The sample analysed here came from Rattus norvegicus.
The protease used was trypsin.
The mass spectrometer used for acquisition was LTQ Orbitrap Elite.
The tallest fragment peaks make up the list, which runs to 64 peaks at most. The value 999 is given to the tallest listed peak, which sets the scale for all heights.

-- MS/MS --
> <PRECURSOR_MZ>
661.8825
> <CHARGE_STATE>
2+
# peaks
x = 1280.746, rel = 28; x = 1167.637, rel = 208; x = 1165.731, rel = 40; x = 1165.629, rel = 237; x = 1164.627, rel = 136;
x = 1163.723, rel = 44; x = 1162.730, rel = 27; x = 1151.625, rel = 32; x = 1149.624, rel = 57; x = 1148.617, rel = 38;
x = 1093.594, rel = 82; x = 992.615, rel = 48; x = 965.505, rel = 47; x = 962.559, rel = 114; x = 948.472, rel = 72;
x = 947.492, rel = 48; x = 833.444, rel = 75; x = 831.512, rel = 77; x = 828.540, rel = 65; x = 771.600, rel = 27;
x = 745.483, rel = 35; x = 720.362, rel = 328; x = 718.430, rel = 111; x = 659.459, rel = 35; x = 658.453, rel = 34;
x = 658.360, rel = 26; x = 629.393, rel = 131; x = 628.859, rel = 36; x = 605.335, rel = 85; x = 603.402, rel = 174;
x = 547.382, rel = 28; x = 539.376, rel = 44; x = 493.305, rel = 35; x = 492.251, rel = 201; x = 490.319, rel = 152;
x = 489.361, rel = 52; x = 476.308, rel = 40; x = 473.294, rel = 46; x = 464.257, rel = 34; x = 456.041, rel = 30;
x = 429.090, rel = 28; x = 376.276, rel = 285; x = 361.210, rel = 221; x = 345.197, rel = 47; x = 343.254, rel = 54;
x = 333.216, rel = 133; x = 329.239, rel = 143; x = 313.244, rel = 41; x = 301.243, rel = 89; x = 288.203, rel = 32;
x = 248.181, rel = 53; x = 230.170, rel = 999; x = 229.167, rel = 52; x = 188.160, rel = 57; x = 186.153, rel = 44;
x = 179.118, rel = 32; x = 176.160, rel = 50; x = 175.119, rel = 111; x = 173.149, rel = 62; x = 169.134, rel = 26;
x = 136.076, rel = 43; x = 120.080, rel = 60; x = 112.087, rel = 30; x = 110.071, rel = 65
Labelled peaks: y1 +K(+229.16) (376.276), y2 +N (490.319), y3 +L (603.402), y4 +D (718.430), y5 +L (831.512), y6 +M (962.559), b1 +(+229.16)-M (361.210), b2 +M (492.251), b3 +L (605.335), b4 +D (720.362), b5 +L (833.444), b6 +N (947.492), y2-NH3 (473.294), a1 (333.216), a2 (464.257), tag ion (230.170)
Best match: (+229.16)-MMLDLNK(+229.16)
Certainty: 0.99
Precursor error: +0.1 ppm
Bond coverage: 6 of 6
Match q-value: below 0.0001
Taxon: Rattus norvegicus
Precursor neutral mass: 1321.750 Da
Order not fixed by the main ion series: none